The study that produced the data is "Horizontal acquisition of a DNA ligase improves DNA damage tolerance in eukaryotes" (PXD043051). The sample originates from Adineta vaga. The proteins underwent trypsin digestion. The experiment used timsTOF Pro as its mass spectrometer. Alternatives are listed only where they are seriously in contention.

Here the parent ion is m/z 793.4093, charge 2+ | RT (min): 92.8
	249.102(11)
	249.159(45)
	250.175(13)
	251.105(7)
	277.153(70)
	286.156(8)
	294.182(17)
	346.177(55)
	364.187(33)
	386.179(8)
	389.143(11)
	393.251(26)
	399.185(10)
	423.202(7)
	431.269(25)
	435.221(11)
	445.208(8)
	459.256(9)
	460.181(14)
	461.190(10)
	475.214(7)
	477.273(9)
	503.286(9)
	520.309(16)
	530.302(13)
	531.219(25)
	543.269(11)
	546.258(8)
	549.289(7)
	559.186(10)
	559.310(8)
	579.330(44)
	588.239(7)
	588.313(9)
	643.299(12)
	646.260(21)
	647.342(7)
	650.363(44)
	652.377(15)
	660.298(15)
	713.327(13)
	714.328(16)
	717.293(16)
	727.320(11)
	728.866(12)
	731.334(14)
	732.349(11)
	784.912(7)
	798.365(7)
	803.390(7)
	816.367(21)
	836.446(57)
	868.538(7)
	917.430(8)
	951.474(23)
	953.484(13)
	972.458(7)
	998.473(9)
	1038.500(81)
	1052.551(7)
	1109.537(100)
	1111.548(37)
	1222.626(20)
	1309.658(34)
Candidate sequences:
1) IYSLASDWAWVFK, probability 0.99
Modifications: none | Error: +4.0 ppm | Matched intensity: 61% | Cleavages seen: 10 of 12 | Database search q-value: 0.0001 | Neutral mass: 1584.804 Da
Ion assignments: 249.159 a2, 251.105 int YS, 277.153 b2, 286.156 int WV, 294.182 y2, 346.177 b3-H2O, 364.187 b3, 389.143 int SDW, 393.251 y3, 435.221 int YSLA, 459.256 b4-H2O, 460.181 int ASDW, 477.273 b4, 530.302 b5-H2O, 543.269 int WAWV, 579.330 y4, 650.363 y5, 732.349 b7-H2O, 836.446 y6, 951.474 y7, 1038.500 y8, 1109.537 y9, 1222.626 y10, 1309.658 y11